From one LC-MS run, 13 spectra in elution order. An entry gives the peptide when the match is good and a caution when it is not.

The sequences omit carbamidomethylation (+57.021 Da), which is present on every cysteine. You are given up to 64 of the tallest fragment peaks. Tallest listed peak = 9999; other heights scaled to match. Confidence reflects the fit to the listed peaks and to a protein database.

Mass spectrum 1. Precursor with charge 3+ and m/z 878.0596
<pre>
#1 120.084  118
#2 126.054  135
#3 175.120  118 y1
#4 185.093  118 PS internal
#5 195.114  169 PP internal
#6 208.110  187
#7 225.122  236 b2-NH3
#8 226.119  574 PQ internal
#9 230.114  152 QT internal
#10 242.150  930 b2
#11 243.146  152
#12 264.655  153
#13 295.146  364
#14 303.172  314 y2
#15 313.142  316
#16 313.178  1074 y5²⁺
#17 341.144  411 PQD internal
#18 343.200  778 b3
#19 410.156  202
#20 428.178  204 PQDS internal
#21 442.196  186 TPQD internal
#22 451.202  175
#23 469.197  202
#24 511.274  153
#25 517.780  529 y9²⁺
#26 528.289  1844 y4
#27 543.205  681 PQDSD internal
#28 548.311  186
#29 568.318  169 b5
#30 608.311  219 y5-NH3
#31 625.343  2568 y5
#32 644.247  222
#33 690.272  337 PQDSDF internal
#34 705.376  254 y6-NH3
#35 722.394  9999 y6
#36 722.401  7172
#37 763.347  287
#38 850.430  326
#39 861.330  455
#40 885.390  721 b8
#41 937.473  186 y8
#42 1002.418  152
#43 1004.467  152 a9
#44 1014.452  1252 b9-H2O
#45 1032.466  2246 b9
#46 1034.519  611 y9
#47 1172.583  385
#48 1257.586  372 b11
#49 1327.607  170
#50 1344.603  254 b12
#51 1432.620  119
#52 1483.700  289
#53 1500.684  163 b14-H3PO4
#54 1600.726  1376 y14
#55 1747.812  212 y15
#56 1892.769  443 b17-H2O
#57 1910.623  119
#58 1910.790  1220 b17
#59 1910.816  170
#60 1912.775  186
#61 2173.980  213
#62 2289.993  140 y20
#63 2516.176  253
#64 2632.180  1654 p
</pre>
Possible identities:
* IQTPQDSDFPQSSS(+79.97)PSQPPPQQR (0.65)
* IQTPQDSDFPQSS(+79.97)SPSQPPPQQR (0.30)
The site of the modification is ambiguous.

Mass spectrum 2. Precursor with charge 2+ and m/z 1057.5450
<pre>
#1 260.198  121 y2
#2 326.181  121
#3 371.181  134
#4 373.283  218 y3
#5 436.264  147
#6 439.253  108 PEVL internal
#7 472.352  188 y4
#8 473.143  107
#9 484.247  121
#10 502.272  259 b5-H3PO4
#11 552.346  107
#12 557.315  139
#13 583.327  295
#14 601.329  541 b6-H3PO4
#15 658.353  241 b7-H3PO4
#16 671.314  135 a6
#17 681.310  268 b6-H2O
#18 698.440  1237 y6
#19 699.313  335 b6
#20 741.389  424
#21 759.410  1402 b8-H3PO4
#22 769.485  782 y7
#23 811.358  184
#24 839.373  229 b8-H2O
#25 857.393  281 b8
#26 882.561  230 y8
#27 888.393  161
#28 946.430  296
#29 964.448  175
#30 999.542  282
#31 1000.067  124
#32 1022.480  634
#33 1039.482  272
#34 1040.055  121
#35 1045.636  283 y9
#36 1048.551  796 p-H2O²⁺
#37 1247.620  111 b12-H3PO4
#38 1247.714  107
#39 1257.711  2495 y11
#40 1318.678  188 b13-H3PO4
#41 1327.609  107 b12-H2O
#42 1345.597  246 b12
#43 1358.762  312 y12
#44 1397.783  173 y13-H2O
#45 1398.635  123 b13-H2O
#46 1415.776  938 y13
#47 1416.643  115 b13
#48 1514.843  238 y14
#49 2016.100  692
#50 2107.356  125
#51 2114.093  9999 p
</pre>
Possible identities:
* LAFS(+79.97)TVGTPDYIAPEVLLK (0.85)
* LAFST(+79.97)VGTPDYIAPEVLLK (0.15)
The site of the modification is ambiguous.

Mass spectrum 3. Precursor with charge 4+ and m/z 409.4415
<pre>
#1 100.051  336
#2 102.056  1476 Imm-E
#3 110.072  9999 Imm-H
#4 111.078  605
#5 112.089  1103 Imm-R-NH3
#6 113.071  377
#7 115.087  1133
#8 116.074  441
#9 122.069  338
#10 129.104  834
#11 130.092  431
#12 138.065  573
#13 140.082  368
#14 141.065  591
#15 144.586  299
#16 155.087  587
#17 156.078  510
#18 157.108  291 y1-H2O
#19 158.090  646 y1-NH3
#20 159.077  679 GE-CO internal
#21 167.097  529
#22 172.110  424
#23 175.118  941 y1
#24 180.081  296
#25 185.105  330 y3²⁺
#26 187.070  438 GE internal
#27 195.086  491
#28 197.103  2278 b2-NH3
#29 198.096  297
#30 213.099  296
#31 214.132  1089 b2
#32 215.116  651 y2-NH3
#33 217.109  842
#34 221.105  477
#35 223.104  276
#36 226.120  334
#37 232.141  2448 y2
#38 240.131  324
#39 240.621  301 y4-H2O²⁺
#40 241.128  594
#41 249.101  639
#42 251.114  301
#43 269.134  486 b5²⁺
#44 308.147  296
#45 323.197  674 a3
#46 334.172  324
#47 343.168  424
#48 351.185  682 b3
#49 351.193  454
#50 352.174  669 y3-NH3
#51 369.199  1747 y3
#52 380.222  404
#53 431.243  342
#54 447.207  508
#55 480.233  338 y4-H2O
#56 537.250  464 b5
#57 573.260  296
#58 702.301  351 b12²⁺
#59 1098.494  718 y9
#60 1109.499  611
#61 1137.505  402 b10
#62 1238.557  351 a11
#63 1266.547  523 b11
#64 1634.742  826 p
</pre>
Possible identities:
* GRHGEGEREEEHGR (0.99)

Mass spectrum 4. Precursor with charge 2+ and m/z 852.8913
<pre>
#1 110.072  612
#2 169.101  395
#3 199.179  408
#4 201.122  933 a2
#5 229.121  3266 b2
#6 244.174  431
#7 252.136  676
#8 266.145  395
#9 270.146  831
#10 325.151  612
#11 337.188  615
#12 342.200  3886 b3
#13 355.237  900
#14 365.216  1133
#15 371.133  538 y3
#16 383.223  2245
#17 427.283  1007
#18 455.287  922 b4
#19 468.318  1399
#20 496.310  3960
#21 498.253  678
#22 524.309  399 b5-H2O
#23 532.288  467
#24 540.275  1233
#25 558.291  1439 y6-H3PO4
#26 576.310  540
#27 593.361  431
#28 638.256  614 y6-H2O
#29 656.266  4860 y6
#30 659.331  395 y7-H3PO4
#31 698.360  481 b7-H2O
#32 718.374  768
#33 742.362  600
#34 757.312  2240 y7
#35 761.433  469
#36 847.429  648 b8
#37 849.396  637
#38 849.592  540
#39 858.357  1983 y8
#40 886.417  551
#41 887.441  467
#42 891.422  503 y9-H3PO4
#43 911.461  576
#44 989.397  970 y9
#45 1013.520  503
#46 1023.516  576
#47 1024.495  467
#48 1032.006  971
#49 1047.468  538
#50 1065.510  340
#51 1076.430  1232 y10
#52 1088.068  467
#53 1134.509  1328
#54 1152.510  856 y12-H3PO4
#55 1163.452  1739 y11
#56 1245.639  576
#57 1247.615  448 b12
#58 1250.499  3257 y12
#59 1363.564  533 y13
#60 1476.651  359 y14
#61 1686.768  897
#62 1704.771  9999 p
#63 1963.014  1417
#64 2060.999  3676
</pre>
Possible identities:
* VELLSSSMTTPTSS(+79.97)GK (0.95)
* VELLSSSMTTPTS(+79.97)SGK (0.05)
The site of the modification is ambiguous.

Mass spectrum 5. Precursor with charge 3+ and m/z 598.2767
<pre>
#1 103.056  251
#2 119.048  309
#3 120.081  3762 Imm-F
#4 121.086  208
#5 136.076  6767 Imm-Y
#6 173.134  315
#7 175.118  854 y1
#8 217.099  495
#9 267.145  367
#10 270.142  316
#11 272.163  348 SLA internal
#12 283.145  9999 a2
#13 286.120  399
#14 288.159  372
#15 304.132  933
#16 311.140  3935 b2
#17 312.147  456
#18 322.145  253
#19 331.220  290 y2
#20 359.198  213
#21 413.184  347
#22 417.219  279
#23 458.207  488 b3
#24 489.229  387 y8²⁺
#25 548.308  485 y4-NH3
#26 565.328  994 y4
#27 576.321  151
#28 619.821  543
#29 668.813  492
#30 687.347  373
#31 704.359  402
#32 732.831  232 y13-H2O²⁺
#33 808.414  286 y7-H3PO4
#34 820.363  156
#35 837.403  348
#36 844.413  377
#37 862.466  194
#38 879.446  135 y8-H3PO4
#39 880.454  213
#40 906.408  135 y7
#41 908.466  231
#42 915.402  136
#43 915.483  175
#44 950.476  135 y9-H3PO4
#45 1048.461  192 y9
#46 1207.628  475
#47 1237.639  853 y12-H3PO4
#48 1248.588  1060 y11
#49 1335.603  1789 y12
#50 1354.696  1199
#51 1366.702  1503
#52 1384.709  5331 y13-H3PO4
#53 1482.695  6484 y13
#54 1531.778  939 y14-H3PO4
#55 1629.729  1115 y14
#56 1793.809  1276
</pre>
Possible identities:
* YFFSSLAASSS(+79.97)PHRR (0.65)
* YFFSSLAAS(+79.97)SSPHRR (0.15)
* YFFSSLAASS(+79.97)SPHRR (0.15)
The site of the modification is ambiguous.

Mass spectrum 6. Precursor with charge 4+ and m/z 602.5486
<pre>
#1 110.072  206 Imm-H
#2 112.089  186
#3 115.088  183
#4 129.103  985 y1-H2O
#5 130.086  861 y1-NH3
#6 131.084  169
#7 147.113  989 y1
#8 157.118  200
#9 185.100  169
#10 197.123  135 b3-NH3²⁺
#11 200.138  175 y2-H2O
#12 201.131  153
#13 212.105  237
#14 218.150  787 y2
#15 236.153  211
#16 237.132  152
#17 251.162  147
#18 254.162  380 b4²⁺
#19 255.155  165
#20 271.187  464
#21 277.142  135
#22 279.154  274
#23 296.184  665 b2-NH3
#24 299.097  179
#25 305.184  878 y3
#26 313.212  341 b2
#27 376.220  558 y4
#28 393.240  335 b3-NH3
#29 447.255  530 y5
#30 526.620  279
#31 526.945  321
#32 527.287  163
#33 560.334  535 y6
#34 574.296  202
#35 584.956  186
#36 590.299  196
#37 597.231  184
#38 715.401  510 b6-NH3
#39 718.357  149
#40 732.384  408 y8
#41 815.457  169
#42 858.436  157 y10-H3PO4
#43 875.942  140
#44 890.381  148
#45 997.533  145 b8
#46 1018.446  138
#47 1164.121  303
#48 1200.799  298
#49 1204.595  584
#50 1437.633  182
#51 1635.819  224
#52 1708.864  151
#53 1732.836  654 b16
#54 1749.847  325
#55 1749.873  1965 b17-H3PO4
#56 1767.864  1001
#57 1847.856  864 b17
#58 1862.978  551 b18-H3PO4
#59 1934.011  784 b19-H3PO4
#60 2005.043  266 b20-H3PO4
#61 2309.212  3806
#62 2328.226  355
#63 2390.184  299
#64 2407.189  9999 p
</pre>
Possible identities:
* RRPPPQQHRPSGGGS(+79.97)GDLAASAK (0.65)
* RRPPPQQHRPS(+79.97)GGGSGDLAASAK (0.35)
The site of the modification is ambiguous.

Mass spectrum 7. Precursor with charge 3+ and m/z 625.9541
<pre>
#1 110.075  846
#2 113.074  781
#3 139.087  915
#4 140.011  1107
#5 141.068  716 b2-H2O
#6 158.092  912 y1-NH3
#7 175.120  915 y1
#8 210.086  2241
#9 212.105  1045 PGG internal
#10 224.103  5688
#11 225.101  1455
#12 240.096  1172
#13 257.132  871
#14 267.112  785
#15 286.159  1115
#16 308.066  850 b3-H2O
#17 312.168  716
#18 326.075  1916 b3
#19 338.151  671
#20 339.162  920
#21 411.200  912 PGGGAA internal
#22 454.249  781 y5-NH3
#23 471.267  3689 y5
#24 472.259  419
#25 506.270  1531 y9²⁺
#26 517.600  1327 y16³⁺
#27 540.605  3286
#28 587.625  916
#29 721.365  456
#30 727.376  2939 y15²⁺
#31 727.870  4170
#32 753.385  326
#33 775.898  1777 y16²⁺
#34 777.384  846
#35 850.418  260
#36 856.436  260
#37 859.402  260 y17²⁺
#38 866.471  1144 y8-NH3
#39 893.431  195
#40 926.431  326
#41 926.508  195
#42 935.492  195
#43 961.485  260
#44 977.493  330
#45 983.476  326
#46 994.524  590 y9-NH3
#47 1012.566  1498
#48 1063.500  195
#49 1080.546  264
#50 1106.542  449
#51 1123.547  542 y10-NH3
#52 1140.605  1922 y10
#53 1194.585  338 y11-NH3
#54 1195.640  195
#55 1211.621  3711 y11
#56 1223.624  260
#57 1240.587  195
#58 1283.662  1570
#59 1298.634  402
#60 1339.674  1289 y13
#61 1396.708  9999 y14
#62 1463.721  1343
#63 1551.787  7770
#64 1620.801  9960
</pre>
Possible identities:
* ASS(+79.97)PGGGAAEQQQRPAAGR (0.80)
* AS(+79.97)SPGGGAAEQQQRPAAGR (0.15)
The site of the modification is ambiguous.

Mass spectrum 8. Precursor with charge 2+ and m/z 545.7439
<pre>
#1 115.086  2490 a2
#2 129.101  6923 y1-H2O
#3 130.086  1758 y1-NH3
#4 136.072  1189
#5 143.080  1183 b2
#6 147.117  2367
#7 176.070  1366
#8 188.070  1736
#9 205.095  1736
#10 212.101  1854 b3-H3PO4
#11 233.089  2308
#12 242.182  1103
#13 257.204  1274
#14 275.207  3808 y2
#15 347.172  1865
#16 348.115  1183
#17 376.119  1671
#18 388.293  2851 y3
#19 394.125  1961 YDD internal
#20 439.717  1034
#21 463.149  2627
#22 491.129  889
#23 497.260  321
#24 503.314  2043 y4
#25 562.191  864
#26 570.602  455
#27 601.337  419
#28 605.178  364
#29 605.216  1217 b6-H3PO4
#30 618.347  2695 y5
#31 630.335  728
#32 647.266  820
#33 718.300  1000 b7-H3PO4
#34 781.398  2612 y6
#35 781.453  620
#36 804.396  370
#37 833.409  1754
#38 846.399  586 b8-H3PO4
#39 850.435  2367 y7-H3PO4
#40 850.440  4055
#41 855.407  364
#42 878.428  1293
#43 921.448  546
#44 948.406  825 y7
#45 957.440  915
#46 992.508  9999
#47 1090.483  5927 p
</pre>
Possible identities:
* AAS(+79.97)YDDIKK (0.99)

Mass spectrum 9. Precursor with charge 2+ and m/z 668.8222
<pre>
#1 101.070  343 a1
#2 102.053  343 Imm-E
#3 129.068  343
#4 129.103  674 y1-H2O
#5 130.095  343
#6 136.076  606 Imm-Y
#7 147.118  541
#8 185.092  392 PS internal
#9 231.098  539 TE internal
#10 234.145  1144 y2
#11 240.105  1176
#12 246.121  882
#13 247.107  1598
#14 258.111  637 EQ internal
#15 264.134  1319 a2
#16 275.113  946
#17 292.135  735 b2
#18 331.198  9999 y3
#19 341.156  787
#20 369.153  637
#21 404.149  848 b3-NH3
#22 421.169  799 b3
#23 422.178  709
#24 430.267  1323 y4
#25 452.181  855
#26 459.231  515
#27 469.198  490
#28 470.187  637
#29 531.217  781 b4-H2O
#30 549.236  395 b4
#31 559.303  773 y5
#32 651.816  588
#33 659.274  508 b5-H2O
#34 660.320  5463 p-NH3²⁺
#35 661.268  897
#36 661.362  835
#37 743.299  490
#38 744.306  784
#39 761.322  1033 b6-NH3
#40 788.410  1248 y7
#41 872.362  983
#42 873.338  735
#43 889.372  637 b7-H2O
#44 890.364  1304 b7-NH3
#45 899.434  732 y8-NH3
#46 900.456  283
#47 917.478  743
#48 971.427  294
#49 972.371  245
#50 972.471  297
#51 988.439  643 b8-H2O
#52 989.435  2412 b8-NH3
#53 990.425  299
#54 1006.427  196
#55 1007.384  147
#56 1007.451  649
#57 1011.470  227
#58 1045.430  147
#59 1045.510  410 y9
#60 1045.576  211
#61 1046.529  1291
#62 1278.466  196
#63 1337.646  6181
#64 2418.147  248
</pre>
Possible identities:
* QYEQQTEVPSK (0.99)

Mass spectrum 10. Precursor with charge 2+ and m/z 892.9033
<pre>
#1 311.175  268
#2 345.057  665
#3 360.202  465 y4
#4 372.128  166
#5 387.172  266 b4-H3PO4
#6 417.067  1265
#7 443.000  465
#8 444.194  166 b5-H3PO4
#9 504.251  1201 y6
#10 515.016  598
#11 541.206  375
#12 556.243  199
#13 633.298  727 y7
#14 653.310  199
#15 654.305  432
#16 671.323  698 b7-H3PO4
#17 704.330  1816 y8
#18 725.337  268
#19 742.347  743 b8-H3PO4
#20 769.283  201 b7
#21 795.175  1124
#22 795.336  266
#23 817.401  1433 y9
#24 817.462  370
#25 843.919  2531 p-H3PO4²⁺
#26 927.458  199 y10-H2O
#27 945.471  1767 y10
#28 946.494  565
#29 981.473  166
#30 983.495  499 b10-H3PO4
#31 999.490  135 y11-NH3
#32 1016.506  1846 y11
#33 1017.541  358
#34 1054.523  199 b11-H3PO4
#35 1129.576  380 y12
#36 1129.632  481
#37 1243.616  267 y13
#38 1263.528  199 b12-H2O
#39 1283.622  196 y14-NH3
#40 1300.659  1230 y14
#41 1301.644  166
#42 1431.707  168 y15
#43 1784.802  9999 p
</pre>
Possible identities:
* S(+79.97)VSMGNLAQLAEGSGGAR (0.75)
* SVS(+79.97)MGNLAQLAEGSGGAR (0.25)
The site of the modification is ambiguous.

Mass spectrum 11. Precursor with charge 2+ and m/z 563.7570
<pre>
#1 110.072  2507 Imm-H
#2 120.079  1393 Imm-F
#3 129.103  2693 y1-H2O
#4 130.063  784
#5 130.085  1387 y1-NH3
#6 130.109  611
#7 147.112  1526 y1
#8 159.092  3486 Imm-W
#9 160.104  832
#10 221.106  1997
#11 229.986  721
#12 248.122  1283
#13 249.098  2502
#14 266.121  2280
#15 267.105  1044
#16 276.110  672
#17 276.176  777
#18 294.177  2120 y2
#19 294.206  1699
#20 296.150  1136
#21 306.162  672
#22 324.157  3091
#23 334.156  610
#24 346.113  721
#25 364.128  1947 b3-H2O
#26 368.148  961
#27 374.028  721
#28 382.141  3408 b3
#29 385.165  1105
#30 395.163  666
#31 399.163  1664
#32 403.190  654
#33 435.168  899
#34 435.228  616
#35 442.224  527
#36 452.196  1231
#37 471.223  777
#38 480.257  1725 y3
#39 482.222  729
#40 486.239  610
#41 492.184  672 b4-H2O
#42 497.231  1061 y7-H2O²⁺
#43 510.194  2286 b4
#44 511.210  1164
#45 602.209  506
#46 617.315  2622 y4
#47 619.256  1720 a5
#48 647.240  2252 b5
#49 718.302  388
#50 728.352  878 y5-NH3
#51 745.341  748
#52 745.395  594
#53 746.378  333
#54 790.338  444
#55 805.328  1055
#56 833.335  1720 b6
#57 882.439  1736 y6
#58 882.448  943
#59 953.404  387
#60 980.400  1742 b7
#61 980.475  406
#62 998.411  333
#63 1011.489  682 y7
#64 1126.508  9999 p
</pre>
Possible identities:
* DEHQHWFK (0.99)

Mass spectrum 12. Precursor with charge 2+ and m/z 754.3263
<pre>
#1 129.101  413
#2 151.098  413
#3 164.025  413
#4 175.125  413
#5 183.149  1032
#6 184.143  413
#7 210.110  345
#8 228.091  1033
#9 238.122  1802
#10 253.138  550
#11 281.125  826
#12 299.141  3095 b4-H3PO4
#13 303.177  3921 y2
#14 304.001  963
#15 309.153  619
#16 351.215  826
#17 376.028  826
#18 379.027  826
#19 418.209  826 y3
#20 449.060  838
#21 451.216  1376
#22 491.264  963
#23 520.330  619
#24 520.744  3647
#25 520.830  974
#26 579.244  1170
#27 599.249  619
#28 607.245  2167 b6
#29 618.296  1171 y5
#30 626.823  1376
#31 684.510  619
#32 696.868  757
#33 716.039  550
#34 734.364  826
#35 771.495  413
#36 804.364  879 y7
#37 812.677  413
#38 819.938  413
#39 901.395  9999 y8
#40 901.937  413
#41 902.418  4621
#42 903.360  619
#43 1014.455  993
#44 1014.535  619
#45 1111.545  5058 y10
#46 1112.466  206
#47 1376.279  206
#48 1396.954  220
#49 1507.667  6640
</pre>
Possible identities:
* AS(+79.97)SAPIPADEADQR (0.45)
* ASS(+79.97)APIPADEADQR (0.45)
The site of the modification is ambiguous.

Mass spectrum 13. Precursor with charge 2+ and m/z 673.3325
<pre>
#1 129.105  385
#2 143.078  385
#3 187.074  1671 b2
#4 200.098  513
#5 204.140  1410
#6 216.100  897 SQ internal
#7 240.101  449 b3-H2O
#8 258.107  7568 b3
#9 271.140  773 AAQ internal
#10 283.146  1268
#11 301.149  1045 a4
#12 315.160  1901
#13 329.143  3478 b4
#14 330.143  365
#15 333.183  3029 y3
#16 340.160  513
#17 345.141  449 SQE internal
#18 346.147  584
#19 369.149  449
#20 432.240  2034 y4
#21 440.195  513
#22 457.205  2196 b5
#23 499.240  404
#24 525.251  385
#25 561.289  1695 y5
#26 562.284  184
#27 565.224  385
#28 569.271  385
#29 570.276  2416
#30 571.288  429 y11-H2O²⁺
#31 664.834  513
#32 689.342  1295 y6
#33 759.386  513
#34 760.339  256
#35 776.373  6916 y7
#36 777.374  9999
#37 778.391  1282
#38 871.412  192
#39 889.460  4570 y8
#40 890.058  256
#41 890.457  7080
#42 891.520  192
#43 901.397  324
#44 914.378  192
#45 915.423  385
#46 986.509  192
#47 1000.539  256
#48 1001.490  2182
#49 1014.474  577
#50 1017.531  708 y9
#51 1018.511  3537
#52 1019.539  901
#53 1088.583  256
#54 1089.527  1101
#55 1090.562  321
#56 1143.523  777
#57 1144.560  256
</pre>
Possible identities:
* ADAAQISQEVEGK (0.99)

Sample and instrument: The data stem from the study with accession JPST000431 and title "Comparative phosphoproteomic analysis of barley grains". The sample: organism: Hordeum vulgare; material: seed embryo; extract: phosphopeptide enrichment (HAMMOC). Proteolysis: trypsin. Instrument used: TripleTOF 5600.